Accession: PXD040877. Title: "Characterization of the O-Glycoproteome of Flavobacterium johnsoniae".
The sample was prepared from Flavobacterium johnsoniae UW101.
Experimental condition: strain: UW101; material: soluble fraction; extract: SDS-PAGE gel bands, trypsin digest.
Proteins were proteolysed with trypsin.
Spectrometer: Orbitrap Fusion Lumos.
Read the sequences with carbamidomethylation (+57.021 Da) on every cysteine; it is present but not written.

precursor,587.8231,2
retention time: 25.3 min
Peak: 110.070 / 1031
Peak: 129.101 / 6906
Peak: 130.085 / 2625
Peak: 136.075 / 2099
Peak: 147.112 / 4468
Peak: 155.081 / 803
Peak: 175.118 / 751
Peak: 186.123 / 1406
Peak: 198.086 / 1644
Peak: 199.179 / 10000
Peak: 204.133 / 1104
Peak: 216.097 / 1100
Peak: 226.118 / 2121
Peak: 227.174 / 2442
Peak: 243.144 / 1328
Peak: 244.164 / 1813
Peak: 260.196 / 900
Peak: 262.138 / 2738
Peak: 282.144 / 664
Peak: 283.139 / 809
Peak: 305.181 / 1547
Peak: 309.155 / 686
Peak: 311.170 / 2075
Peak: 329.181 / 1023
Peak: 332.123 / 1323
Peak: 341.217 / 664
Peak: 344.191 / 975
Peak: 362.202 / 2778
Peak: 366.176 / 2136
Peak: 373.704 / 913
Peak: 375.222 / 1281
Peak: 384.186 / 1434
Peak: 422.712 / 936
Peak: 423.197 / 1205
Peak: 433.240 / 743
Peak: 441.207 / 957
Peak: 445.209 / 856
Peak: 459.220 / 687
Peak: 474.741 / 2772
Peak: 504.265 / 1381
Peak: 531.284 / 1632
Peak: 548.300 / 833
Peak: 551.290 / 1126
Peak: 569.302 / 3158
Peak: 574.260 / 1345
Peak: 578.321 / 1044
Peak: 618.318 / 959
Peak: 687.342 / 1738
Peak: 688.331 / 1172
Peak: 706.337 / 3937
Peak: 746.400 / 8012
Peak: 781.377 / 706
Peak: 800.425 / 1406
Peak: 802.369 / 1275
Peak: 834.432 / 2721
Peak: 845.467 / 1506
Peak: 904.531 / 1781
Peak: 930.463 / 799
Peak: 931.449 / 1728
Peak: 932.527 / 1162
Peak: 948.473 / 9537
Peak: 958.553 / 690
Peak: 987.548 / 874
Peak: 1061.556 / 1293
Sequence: LINKW(ox)EIDK [high, 90%]
Formula: C54H87N13O16
Theoretical neutral mass: 1173.6394 Da
Precursor error: -6.6 ppm
Matched intensity: 52%
Bond coverage: 8 of 8
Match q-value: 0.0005
Peak labels: 147.112 y1, 262.138 y2, 375.222 y3, 504.265 y4, 706.337 y5, 834.432 y6, 948.473 y7, 474.741 y7^2, 1061.556 y8, 531.284 y8^2, 227.174 b2, 341.217 b3, 800.425 b6, 129.101 y1-H2O, 130.085 y1-NH3, 688.331 y5-H2O, 930.463 y7-H2O, 931.449 y7-NH3, 199.179 a2, 243.144 internal NK, 332.123 internal W(ox)E, 445.209 internal W(ox)EI, 574.260 internal NKW(ox)E